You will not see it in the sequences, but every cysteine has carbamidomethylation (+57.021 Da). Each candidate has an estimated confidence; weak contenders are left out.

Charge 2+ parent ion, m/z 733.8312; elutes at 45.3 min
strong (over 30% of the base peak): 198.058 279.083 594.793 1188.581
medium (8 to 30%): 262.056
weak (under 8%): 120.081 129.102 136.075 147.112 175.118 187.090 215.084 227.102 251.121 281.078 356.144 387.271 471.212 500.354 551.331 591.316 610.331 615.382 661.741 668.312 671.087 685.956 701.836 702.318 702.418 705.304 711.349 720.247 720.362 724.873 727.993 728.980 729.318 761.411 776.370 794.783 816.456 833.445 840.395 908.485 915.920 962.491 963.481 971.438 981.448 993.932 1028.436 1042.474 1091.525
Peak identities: 147.112 is y(1)+ +K | 591.316 is y(5)+ | 720.362 is y(6)+ +E | 833.445 is y(7)+ +I | 962.491 is y(8)+ +E | 1091.525 is y(9)+ +E | 1188.581 is y(10)+ +P | 594.793 is y(10)++ | 668.312 is y(11)++ +M[+15.9949] | 279.083 is b(2)+ +MM[+15.9949] | 129.102 is y(1)-H2O+ | 215.084 is b(2)-CH4SO+ | 701.836 is precursor-CH4SO++ | 227.102 is PE internal | 356.144 is PEE internal
Call: MM[+15.9949]PEEIELEMAK [confident, 98%]
Modifications: oxidation on M2
Chemical formula: C61H103N13O22S3
Intensity explained: 57%
From protein: bMERB domain-containing protein 1 (BMERB1, Q96MC5)
Order not shown by the fragments: L8-A11

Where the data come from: Material from Homo sapiens was analysed. Dissociation method: HCD.